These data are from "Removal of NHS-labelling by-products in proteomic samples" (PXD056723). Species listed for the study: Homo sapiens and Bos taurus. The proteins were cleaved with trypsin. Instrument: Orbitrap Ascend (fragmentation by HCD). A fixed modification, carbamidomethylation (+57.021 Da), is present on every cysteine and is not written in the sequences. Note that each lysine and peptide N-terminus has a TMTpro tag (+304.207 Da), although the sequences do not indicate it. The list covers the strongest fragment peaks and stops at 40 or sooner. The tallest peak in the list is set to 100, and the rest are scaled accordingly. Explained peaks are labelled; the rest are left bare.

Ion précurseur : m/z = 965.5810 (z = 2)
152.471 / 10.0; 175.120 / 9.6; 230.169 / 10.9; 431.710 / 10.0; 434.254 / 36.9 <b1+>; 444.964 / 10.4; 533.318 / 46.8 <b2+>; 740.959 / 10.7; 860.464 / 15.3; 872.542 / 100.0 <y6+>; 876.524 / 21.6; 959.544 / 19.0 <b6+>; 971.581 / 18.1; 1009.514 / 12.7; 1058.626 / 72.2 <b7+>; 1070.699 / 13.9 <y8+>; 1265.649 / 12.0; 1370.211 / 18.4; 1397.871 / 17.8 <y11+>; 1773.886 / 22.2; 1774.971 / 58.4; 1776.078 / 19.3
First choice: EVPMVVVPPVGAK
Probability correct: 90%
Modified residues: only the fixed ones
Formula: C77[13C]14H154N16[15N]4O22S
Intensity explained: 54%
Bond coverage: 5 of 12